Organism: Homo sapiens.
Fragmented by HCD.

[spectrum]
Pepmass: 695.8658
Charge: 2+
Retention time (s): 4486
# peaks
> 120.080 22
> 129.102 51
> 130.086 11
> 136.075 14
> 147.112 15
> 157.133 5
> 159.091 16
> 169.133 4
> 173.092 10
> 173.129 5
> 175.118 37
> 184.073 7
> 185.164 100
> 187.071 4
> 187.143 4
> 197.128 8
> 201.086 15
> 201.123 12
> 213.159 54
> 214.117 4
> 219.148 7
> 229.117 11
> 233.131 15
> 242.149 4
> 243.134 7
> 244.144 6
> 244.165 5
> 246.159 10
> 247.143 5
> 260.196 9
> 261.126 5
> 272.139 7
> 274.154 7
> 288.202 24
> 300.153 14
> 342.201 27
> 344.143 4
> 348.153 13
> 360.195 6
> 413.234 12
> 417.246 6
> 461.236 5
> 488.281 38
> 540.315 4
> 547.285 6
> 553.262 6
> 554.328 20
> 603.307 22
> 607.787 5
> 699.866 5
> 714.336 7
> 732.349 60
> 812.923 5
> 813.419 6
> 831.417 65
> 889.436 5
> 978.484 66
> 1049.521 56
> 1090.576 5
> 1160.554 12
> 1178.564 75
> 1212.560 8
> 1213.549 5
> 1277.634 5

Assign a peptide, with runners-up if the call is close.
LVEAFVEDAELR
How sure: secure, 99%

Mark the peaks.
{"immonium F": 120.080, "int. EA-CO": 173.092, "y1": 175.118, "a2": 185.164, "int. DA": 187.071, "int. EA": 201.086, "int. VE-CO": 201.123, "b2": 213.159, "int. FV-CO": 219.148, "int. VE": 229.117, "int. EL": 243.134, "int. FV": 247.143, "y2": 288.202, "int. VEA": 300.153, "b3": 342.201, "int. VED": 344.143, "int. EAF": 348.153, "b4": 413.234, "y3": 417.246, "y4": 488.281, "y5": 603.307, "y6-H2O": 714.336, "y6": 732.349, "y7": 831.417, "y8": 978.484, "y9": 1049.521, "y10-H2O": 1160.554, "y10": 1178.564, "y11": 1277.634}

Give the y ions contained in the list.
y1, y2, y3, y4, y5, y6, y7, y8, y9, y10 and y11.